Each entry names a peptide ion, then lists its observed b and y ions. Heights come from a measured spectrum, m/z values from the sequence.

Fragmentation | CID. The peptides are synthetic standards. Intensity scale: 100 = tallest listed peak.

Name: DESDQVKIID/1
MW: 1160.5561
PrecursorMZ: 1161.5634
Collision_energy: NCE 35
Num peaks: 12
447.136 2 b4
488.308 9 y4
575.194 6 b5
587.376 3 y5
674.263 32 b6
715.435 4 y6
802.358 9 b7
830.462 1 y7
915.442 100 b8
917.494 7 y8
1028.526 84 b9
1046.536 15 y9

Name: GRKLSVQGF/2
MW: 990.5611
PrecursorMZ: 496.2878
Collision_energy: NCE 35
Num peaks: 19
166.086 28 y1
214.130 9 b2
223.108 26 y2
228.158 9 b4++
321.208 7 b6++
342.225 17 b3
351.166 31 y3
385.238 63 b7++
413.748 46 b8++
450.235 9 y4
455.309 44 b4
467.777 6 y8++
537.267 8 y5
542.341 21 b5
641.409 100 b6
650.351 5 y6
769.468 46 b7
778.446 10 y7
826.489 8 b8

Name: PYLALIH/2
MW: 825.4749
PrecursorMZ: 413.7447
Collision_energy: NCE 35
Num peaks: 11
156.077 27 y1
261.123 50 b2
269.161 8 y2
374.207 18 b3
382.245 8 y3
445.245 6 b4
453.282 32 y4
558.329 17 b5
566.366 100 y5
671.413 13 b6
729.429 22 y6

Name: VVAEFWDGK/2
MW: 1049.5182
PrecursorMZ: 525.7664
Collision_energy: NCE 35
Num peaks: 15
199.144 24 b2
204.134 2 y2
270.181 4 b3
319.161 3 y3
399.224 6 b4
426.698 4 y7++
476.232 2 y8++
505.241 9 y4
546.292 5 b5
652.309 18 y5
732.372 3 b6
781.352 15 y6
847.398 4 b7
852.389 100 y7
951.457 4 y8

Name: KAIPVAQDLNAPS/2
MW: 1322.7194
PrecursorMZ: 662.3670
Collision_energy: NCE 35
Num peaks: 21
203.103 20 y2
274.140 5 y3
313.223 17 b3
388.183 1 y4
410.276 1 b4
501.267 3 y5
509.345 9 b5
525.801 2 b10++
561.319 14 b11++
580.382 7 b6
609.846 16 b12++
616.294 6 y6
708.440 10 b7
744.352 4 y7
815.389 8 y8
823.467 3 b8
936.551 7 b9
1011.511 44 y10
1050.594 14 b10
1121.631 100 b11
1124.595 2 y11

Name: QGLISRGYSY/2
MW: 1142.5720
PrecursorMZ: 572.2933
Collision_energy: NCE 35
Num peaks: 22
182.081 19 y1
186.087 3 b2
269.113 49 y2
299.171 30 b3
366.669 3 y6++
412.255 9 b4
423.211 9 y7++
432.177 3 y3
438.240 3 b8++
479.753 5 y8++
481.756 20 b9++
489.198 3 y4
499.287 1 b5
645.299 13 y5
655.389 5 b6
712.410 2 b7
732.331 100 y6
845.415 40 y7
875.473 26 b8
958.499 8 y8
962.505 8 b9
1015.521 2 y9

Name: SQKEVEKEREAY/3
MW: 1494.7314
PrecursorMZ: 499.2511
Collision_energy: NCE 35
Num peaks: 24
182.081 26 y1
216.098 12 b2
253.118 5 y2
344.193 2 b3
351.177 1 b6++
398.203 15 y6++
415.224 5 b7++
462.725 4 y7++
473.235 14 b4
479.746 2 b8++
512.259 14 y8++
538.262 10 y4
557.796 2 b9++
572.304 5 b5
576.780 20 y9++
622.318 10 b10++
640.828 100 y10++
657.836 27 b11++
667.305 35 y5
701.346 6 b6
704.857 4 y11++
795.400 9 y6
924.442 2 y7
1023.511 2 y8

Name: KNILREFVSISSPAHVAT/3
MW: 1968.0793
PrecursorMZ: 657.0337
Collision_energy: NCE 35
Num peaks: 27
427.230 7 y4
451.266 7 b7++
469.313 7 b4
500.801 32 b8++
544.317 18 b9++
595.320 32 y6
600.859 50 b10++
608.322 11 y12++
625.414 11 b5
644.375 18 b11++
682.352 25 y7
687.891 25 b12++
736.417 4 b13++
750.894 11 y14++
754.457 4 b6
769.384 54 y8
771.936 75 b14++
807.436 7 y15++
840.465 79 b15++
863.978 11 y16++
882.468 11 y9
889.999 36 b16++
901.525 7 b7
920.999 100 y17++
925.518 43 b17++
969.500 21 y10
1000.594 11 b8

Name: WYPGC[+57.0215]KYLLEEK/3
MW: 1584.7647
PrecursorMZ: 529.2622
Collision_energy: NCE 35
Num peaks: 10
276.155 2 y2
350.150 10 b2
397.718 1 y6++
518.282 4 y4
570.292 2 y9++
618.818 100 y10++
631.366 1 y5
655.816 1 b10++
700.350 6 y11++
720.337 1 b11++